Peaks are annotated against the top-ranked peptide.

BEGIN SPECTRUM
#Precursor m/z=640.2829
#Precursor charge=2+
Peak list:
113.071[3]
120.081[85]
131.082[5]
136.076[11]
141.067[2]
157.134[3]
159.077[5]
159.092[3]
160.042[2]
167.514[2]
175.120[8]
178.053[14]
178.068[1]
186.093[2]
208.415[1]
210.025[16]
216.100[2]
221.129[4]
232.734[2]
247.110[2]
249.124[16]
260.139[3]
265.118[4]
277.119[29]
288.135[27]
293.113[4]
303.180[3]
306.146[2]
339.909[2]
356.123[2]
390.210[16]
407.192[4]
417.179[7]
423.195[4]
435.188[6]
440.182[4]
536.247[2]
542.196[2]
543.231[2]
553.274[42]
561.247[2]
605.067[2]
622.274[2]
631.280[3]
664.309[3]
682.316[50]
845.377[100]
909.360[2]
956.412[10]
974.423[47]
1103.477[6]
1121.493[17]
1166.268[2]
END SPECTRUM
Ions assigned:
* 175.120 = y1 +R
* 303.180 = y2 +Q
* 390.210 = y3 +S
* 553.274 = y4 +Y
* 682.316 = y5 +E
* 845.377 = y6 +Y
* 423.195 = y6^2+
* 974.423 = y7 +E
* 1121.493 = y8 +F
* 561.247 = y8^2+
* 159.077 = b2 +GT
* 306.146 = b3 +F
* 435.188 = b4 +E
* 536.247 = y4-17
* 664.309 = y5-18
* 956.412 = y7-18
* 1103.477 = y8-18
* 141.067 = b2-18
* 288.135 = b3-18
* 417.179 = b4-18
* 131.082 = a2
* 407.192 = a4
* 631.280 = precursor-18^2+
* 216.100 = internal SQ
* 221.129 = internal TF-28
* 249.124 = internal TF
* 265.118 = internal EY-28
* 277.119 = internal FE
* 293.113 = internal EY
* 440.182 = internal FEY
* 120.081 = imm F
* 136.076 = imm Y
Potential peptides:
1. GTFEYEYSQR (prob. 0.99)
Mods: none
Formula: C57H78N14O20
Calculated mass: 1278.5517 Da
Explained intensity: 89%
Protein: Splicing factor, proline- and glutamine-rich (SFPQ, P23246)
Position in protein: 484-493
Taxon: Homo sapiens
Specificity: one end was not made by the enzyme

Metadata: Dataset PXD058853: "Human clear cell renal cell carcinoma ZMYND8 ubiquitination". Species sampled: Homo sapiens. The study asks how the ubiquitin ligase adaptor SPOP modifies ZMYND8 in clear cell renal cell carcinoma and drives mTOR inhibitor resistance. For this dataset, tagged ZMYND8 was co-expressed with ubiquitin and SPOP in 293T cells and immunopurified (anti-HA or anti-Flag) to map ubiquitination sites. Conditions of this sample: strain: HEK293T; material: cell lysate immunoprecipitate; genotype: overexpression of tagged ZMYND8, ubiquitin and SPOP. The proteins were cleaved with trypsin. Run on LTQ Orbitrap Elite. The software merged each recognised isotope cluster into one peak at charge 1.